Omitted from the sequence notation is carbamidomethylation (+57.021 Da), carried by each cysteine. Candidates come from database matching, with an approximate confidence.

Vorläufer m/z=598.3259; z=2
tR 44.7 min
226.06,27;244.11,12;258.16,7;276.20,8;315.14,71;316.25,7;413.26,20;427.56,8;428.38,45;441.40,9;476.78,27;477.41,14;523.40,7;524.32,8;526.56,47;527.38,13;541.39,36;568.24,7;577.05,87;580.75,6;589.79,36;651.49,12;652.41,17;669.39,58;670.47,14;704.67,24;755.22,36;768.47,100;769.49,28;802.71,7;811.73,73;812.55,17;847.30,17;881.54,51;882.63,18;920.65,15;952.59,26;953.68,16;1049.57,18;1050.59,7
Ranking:
- [Carbamyl]-TVALVQQHEK: probable, 90%
Chemical formula: C51H86N16O17; Calculated mass: 1194.6357 Da; Bonds covered: 9 of 9; Species: Bacillus subtilis; Order taken from the database: none
Interpreted peaks: 226.06 (b2-H2O) | 244.11 (b2) | 258.16 (y2-H2O) | 276.20 (y2) | 315.14 (b3) | 413.26 (y3) | 428.38 (b4) | 441.40 (y7(2+)) | 476.78 (y8(2+)) | 523.40 (y4-H2O) | 524.32 (y4-NH3) | 526.56 (y9(2+)) | 527.38 (b5) | 541.39 (y4) | 589.79 (parent-H2O(2+)) | 652.41 (y5-NH3) | 669.39 (y5) | 670.47 (y5 M+1) | 768.47 (y6) | 769.49 (y6 M+1) | 881.54 (y7) | 882.63 (y7 M+1) | 920.65 (b8) | 952.59 (y8) | 953.68 (y8 M+1) | 1049.57 (b9) | 1050.59 (b9 M+1)

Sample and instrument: Biological source: Bacillus subtilis subsp. subtilis str. 168. Sample details: strain: 168 trp+; material: cells; extract: Lys-C digest; method: LTQ Orbitrap Elite, CID. Dissociation method: CID. The fragment scans are low resolution (about ±0.5 m/z).